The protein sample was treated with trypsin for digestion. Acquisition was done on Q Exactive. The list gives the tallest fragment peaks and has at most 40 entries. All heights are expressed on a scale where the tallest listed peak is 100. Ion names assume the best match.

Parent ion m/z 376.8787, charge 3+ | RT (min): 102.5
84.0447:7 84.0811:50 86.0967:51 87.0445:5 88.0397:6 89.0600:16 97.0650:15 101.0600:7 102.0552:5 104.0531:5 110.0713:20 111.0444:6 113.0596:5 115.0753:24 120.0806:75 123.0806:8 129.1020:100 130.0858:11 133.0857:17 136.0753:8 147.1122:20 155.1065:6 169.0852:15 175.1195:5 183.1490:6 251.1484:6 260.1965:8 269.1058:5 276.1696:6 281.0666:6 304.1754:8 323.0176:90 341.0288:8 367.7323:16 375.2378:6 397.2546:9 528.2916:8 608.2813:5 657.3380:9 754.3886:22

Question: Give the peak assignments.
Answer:
y1: 147.1122
y2: 260.1965
y3: 397.2546
y4: 528.2916
y5: 657.3380
y6: 754.3886
b2: 276.1696
b3: 375.2378
y1-H2O: 129.1020
y1-NH3: 130.0858
internal PEMHL: 608.2813
imm(E-H2O): 84.0447
imm(K-NH3): 84.0811
imm(L/I): 86.0967
imm(E): 102.0552
imm(M): 104.0531
imm(H): 110.0713
imm(F): 120.0806

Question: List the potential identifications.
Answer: FKVPEMHLK [99%]

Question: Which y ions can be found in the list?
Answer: y1, y2, y3, y4, y5 and y6.